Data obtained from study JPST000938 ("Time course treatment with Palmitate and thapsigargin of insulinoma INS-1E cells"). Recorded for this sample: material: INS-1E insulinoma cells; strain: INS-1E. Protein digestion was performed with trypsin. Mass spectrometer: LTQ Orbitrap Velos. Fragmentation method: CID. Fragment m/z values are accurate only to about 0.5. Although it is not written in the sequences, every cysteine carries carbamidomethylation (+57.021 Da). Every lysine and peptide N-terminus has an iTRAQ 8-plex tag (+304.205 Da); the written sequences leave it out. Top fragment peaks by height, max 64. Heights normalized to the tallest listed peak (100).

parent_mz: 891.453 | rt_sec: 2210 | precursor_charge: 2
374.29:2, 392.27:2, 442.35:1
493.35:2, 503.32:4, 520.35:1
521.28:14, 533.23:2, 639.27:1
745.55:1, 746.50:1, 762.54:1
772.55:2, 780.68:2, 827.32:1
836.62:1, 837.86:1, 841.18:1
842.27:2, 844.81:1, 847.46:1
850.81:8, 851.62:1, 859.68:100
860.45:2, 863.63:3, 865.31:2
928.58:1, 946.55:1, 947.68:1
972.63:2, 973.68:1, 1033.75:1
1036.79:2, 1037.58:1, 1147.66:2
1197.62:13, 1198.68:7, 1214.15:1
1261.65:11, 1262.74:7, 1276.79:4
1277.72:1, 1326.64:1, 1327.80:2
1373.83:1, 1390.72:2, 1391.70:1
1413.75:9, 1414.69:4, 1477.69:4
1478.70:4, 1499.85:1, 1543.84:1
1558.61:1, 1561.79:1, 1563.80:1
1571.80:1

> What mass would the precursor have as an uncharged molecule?
From (m/z − 1.00728) × 2 we get 1780.891 Da.

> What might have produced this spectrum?
#1 SEPQSLSNEALM(ox)R (near certain)

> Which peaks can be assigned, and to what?
y11 1261.65
b1 392.27
b2 521.28
b9 1276.79
b2-H2O 503.32
y11+i 1262.74
b9+i 1277.72

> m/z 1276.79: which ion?
m/z 1276.79 is labelled b9, which refers to the first 9 residues (SEPQSLSNE), charge 1+.

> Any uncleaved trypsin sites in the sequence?
None were missed.